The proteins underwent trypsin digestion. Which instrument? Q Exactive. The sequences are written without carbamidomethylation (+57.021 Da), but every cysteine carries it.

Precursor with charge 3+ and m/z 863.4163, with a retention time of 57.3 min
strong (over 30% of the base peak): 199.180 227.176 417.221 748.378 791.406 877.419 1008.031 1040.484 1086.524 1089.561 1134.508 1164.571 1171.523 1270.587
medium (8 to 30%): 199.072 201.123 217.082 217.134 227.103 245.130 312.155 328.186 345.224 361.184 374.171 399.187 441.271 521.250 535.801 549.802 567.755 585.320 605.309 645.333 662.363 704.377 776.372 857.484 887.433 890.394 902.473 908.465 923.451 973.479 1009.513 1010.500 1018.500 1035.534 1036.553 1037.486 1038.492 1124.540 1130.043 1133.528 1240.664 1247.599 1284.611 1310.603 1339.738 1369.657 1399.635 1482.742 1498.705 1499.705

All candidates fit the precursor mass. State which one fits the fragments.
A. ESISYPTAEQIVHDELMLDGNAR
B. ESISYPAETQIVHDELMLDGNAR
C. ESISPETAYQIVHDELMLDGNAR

Candidate C.

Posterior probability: 0.99
Identified fragments: b2-18 199.07, b2 217.08, b3-18 312.16, b4-18 399.19, y4 417.22, y6 645.33, y7 776.37, y15^2 887.43, y17^2 973.48, y9 1018.50, b19^2 1086.52, y20^2 1130.04, y10 1133.53, y11 1270.59, y12 1369.66, y13 1482.74
Probably mixed in: LIVDLMYEGGISQMR, charge 2, m/z 862.94; its peaks: b2 227.18, b4 441.27, y4 521.25, y7 748.38, y8 877.42, y9 1040.48, y10 1171.52, y11 1284.61, y12 1399.64, y13 1498.71